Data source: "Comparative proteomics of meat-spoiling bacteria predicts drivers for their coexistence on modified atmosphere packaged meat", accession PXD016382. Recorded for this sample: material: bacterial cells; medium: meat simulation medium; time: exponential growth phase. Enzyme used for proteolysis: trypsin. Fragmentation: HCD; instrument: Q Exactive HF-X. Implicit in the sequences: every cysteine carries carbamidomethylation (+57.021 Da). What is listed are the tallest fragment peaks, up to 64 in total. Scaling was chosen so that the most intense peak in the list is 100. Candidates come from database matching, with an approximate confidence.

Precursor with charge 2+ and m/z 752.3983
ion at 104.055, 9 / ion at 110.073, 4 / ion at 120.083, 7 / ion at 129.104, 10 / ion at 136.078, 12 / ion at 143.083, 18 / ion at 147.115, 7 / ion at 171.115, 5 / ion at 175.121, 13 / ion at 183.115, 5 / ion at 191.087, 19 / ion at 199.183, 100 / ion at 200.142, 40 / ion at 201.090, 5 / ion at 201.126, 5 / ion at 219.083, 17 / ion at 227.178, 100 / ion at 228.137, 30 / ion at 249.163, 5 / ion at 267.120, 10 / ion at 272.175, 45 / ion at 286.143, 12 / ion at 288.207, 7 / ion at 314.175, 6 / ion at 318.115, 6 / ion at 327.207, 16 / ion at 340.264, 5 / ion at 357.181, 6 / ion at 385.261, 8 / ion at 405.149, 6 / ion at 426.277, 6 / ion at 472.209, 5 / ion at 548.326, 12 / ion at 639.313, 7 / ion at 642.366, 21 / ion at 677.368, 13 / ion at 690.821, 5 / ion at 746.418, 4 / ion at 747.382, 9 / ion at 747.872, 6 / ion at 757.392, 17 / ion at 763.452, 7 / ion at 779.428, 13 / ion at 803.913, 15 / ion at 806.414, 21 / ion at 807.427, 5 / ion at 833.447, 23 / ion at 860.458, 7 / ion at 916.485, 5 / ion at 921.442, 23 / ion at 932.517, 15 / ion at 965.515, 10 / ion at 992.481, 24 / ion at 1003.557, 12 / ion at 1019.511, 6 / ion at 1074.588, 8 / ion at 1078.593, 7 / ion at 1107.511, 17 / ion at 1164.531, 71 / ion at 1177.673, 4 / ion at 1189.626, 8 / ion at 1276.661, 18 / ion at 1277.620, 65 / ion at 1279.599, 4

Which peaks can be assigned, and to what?
136.078 (imm Y), 171.115 (internal LG), 175.121 (y1), 199.183 (a2), 227.178 (b2), 272.175 (y2), 286.143 (internal LGD), 340.264 (b3), 357.181 (internal LGDA), 385.261 (y3), 548.326 (y4), 639.313 (y11²⁺), 677.368 (y5), 806.414 (y6), 921.442 (y7), 992.481 (y8), 1107.511 (y9), 1164.531 (y10), 1277.620 (y11)

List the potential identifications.
ILLGDADEEYIPR
Confidence: 99%
Not ruled out: none
Looks chimeric with: SMADMIIIDDYAHHPQEIR, charge 3, m/z 752.37; its peaks: 219.083 (b2), 288.207 (y2), 405.149 (b4), 642.366 (y5), 779.428 (y6), 916.485 (y7)